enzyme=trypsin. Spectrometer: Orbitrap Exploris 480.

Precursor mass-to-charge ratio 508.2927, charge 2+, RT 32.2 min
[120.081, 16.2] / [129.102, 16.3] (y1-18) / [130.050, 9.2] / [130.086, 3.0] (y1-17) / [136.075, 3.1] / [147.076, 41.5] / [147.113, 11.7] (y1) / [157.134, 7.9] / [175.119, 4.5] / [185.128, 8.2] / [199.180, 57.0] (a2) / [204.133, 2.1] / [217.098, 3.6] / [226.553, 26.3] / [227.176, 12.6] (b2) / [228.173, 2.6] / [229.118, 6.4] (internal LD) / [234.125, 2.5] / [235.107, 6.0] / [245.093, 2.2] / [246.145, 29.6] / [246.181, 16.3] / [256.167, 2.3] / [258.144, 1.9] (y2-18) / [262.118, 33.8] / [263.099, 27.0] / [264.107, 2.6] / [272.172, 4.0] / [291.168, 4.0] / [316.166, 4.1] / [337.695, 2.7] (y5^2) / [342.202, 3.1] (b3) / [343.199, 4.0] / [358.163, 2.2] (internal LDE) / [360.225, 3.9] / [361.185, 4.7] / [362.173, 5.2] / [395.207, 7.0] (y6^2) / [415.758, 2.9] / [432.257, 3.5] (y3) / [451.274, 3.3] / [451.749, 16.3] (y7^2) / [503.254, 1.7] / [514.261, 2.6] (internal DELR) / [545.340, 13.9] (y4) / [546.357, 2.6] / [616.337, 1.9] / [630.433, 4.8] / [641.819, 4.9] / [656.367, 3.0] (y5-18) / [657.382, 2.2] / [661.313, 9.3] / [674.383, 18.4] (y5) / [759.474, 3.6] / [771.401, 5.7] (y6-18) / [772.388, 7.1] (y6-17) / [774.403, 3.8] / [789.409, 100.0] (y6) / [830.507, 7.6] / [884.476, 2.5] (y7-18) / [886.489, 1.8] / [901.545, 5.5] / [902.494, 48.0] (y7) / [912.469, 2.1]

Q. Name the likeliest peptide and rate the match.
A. ILDELREK
Probability: 0.99
Next best: none in contention
Probably co-isolated: LAAETLIKR [z=2] - y1 175.119, b2 185.128, b3 256.167, y5 630.433, y6 759.474, y7 830.507, y8 901.545